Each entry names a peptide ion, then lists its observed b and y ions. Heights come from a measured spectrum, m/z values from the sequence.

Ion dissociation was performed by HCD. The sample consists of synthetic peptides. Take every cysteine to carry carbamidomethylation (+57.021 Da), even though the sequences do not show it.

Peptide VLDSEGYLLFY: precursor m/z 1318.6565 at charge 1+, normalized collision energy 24
213.160 1 b2
328.187 1 b3
329.150 2 y2
415.219 1 b4
442.234 2 y3
544.261 4 b5
555.318 2 y4
601.283 4 b6
718.381 3 y5
764.346 44 b7
775.403 5 y6
877.430 93 b8
904.445 2 y7
990.514 100 b9
991.477 3 y8
1106.504 2 y9
1137.583 63 b10

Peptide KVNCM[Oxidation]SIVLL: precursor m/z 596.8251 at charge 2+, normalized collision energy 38
132.102 92 y1
245.186 77 y2
368.659 18 b6^2
502.244 16 b4
649.280 52 b5
736.312 75 b6
849.396 100 b7
948.464 62 b8

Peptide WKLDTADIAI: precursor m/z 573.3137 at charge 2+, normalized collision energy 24
132.102 50 y1
203.139 79 y2
315.182 7 b2
316.223 4 y3
415.706 15 b7^2
428.266 2 b3
431.250 2 y4
472.248 46 b8^2
502.287 1 y5
507.766 44 b9^2
543.293 6 b4
603.335 2 y6
644.340 4 b5
715.377 8 b6
830.404 70 b7
943.488 100 b8
959.541 3 y9
1014.525 75 b9

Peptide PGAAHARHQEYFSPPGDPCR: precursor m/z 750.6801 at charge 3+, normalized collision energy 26
175.119 5 y1
399.682 36 y7^2
432.202 77 y3
463.739 4 b9^2
528.260 25 b10^2
609.792 28 b11^2
683.326 32 b12^2
701.304 7 y6
726.842 58 b13^2
775.368 6 b14^2
798.356 38 y7
885.388 26 y8
908.913 5 y15^2
909.919 100 b17^2
977.442 6 y16^2
1032.457 6 y9

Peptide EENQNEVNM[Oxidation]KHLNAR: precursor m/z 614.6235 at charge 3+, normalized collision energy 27
175.119 5 y1
246.156 3 y2
259.092 22 b2
305.675 8 y5^2
360.199 11 y3
369.722 3 y6^2
373.135 4 b3
443.240 7 y7^2
473.283 13 y4
500.261 32 y8^2
501.194 4 b4
549.795 42 y9^2
610.342 23 y5
614.317 46 y10^2
671.338 100 y11^2
735.368 27 y12^2
738.437 4 y6
744.279 1 b6
792.389 72 y13^2
798.857 2 b13^2
843.348 1 b7
856.910 5 y14^2
885.472 1 y7
999.515 4 y8
1098.584 2 y9
1341.669 1 y11

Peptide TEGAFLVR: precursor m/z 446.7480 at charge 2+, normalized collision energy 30
175.119 7 y1
231.098 32 b2
267.674 1 y4^2
274.187 5 y2
288.119 7 b3
359.156 3 b4
387.271 8 y3
396.224 1 y7^2
534.340 17 y4
605.377 8 y5
662.398 100 y6
791.441 7 y7

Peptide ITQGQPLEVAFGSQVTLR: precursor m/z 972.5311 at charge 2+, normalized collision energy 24
175.119 4 y1
215.139 2 b2
288.203 2 y2
343.198 4 b3
389.251 7 y3
400.219 6 b4
488.319 3 y4
528.278 32 b5
616.378 3 y5
625.330 2 b6
703.410 4 y6
708.896 11 y13^2
738.414 4 b7
760.431 17 y7
772.925 2 y14^2
801.436 2 y15^2
865.465 14 y16^2
867.457 7 b8
907.500 20 y8
915.989 5 y17^2
966.525 9 b9
978.537 33 y9
1037.563 5 b10
1077.605 19 y10
1184.631 3 b11
1206.648 14 y11
1241.652 1 b12
1319.732 4 y12
1328.684 1 b13
1416.785 100 y13
1456.743 1 b14
1544.843 2 y14
1555.812 1 b15
1601.865 8 y15
1729.923 1 y16
1769.943 1 b17

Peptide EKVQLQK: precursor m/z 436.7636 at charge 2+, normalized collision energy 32
147.113 64 y1
258.145 47 b2
275.171 31 y2
357.213 13 b3
372.242 18 y6^2
388.255 56 y3
516.314 35 y4
598.356 15 b5
615.382 100 y5
743.477 8 y6

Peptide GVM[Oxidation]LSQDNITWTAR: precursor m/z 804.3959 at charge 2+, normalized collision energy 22
157.097 6 b2
175.119 13 y1
246.156 19 y2
304.133 100 b3
347.204 62 y3
417.217 32 b4
504.249 32 b5
533.283 44 y4
552.775 1 y9^2
596.291 1 y10^2
632.307 10 b6
634.331 70 y5
652.833 2 y11^2
726.351 77 y12^2
747.415 9 y6
775.885 2 y13^2
861.458 15 y7
974.461 21 b9
976.485 36 y8
1075.509 12 b10
1104.543 38 y9
1191.575 60 y10
1261.588 10 b11
1304.659 30 y11
1362.636 3 b12
1433.673 2 b13
1451.695 2 y12

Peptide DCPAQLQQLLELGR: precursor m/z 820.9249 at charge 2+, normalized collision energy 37
175.119 21 y1
232.140 34 y2
276.065 58 b2
345.224 49 y3
373.118 11 b3
444.155 14 b4
474.267 42 y4
572.213 6 b5
587.351 43 y5
683.396 6 y12^2
685.297 6 b6
700.435 41 y6
828.494 51 y7
956.552 100 y8
1069.636 99 y9
1197.695 54 y10
1268.732 32 y11
1365.785 61 y12

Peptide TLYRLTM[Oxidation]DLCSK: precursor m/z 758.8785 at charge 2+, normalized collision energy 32
147.113 58 y1
215.139 27 b2
234.145 100 y2
394.175 64 y3
505.752 24 b8^2
507.260 72 y4
534.303 33 b4
895.471 18 b7
1010.498 95 b8
1123.582 28 b9
1283.612 36 b10

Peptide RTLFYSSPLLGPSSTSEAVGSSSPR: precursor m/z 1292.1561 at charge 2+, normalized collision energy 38
175.119 57 y1
258.156 17 b2
272.172 72 y2
359.204 30 y3
371.240 16 b3
446.236 22 y4
518.309 22 b4
533.268 15 y5
590.289 30 y6
681.372 15 b5
689.358 30 y7
760.395 100 y8
768.404 23 b6
804.425 12 b15^2
855.436 41 b7
889.437 17 y9
976.469 20 y10
1065.573 35 b9
1077.517 12 y11
1178.657 50 b10
1235.678 36 b11
1348.634 22 y14
1405.655 56 y15
1728.876 22 y18

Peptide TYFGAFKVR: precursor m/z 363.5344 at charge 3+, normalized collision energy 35
175.119 51 y1
274.187 21 y2
275.179 12 y4^2
310.698 16 y5^2
339.208 40 y6^2
402.282 30 y3
412.742 18 y7^2
549.351 46 y4
620.388 23 y5
677.409 100 y6
824.478 20 y7

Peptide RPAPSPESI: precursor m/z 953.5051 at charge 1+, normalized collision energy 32
254.161 47 b2
445.229 74 y4
509.283 25 b5
629.314 63 y6
735.378 100 b7
797.404 31 y8
822.410 23 b8